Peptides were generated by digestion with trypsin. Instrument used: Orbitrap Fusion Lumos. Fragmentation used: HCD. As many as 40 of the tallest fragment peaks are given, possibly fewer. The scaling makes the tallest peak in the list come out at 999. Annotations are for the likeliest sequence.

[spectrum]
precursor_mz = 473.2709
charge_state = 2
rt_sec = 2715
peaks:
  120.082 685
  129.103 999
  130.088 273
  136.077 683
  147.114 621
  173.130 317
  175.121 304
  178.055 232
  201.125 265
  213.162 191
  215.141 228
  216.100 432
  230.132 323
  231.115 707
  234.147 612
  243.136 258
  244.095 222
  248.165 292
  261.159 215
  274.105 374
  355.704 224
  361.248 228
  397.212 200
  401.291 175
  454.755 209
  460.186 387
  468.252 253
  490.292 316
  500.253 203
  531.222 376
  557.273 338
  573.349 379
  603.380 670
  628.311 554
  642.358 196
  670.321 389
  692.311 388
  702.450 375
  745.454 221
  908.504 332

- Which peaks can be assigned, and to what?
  {"y1-18": 129.103, "y5": 603.380, "y1": 147.114, "a2": 216.100, "y6": 702.450, "y4": 490.292, "y2": 248.165, "y1-17": 130.088, "y3": 361.248, "b2": 244.095}

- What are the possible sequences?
  NEVLEITK (very high, 99%)

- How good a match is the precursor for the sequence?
  Calculation gives m/z 473.2662, hence an error of +9.9 ppm.